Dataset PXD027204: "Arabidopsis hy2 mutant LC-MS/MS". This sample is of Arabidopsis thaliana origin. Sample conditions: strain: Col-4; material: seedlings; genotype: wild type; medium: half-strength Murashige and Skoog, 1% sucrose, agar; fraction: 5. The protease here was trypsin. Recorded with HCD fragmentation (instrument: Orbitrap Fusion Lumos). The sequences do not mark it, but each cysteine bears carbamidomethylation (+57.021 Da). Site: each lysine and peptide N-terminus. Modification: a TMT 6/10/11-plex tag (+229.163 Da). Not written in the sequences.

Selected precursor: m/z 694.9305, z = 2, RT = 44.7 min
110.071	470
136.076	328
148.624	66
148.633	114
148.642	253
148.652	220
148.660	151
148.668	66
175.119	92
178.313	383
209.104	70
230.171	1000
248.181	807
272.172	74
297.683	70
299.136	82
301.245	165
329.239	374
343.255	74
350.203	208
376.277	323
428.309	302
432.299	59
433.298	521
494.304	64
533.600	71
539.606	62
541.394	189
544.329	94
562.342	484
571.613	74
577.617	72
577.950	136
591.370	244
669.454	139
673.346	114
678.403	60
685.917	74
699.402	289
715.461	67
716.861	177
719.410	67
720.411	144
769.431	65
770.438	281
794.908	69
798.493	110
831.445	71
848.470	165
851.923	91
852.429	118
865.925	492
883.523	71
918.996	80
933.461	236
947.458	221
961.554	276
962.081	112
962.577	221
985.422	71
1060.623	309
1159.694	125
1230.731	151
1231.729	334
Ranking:
  VVLQEGTGK (0.99)
Modified residues: only the fixed ones; Calculated mass: 1387.8441 Da; Precursor error: +1.7 ppm; Bond coverage: 7 of 8; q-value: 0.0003; Precursor neutral mass: 1387.846 Da; Order taken from the database: G6-T7
Assignments: intact tag = 230.17, y2 = 433.30, b1 = 329.24, y1 = 376.28, y8 = 1060.62, b2 = 428.31, y7 = 961.55, y4 = 591.37, b3 = 541.39, a1 = 301.25, y6 = 848.47, y5 = 720.41, b4 = 669.45, b5 = 798.49, y6-NH3 = 831.45